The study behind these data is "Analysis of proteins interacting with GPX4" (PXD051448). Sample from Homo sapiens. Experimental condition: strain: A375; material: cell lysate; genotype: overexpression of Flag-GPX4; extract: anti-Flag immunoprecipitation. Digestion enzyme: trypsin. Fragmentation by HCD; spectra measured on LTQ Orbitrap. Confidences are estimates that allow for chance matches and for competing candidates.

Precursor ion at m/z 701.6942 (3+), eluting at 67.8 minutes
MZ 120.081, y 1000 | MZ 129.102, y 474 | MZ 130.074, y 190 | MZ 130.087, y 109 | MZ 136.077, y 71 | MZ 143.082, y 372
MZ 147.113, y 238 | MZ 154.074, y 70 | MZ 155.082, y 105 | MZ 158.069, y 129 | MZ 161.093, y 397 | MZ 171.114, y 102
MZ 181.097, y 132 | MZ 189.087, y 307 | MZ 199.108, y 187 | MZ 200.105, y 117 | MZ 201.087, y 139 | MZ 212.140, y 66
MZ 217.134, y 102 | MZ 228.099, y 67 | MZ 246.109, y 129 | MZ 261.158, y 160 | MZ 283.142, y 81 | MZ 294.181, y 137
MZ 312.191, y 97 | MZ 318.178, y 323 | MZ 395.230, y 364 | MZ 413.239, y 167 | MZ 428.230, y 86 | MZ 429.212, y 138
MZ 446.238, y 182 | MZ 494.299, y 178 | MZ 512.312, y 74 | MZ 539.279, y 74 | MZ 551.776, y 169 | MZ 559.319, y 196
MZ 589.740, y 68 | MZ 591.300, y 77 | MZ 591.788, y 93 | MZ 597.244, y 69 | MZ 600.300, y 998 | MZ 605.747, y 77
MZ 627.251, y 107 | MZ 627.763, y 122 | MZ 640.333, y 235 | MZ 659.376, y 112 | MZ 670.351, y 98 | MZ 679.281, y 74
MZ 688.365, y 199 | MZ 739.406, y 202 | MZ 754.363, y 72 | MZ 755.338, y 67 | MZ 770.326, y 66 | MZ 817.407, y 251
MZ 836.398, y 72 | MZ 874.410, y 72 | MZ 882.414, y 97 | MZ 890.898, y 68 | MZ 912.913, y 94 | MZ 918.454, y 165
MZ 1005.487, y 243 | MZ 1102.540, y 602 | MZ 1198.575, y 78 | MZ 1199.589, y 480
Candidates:
  [+57.0215]-STPTLTVFPPSTEELQGNK - 0.70
Observed mass: 2102.061 Da
Explained peaks: imm F 120.081, y1-H2O 129.102, y1-NH3 130.087, y1 147.113, int. ST-CO 161.093, int. TP-CO 171.114, int. TP-H2O 181.097, int. ST 189.087, int. TP 199.108, b2-H2O 228.099, b2 246.109, y2 261.158, int. PTL-H2O 294.181, int. PTL 312.191, y3 318.178, int. TPTL 413.239, y4-NH3 429.212, y4 446.238, int. PTLTV 512.312, b5-H2O 539.279, y10++ 551.776, y5 559.319, y11-H2O++ 591.300, y11-NH3++ 591.788, y11++ 600.300, b6-H2O 640.333, int. PTLTVF 659.376, y6-H2O 670.351, y6 688.365, b7-H2O 739.406, y7 817.407, y8 918.454, y9 1005.487, y10 1102.540, y11 1199.589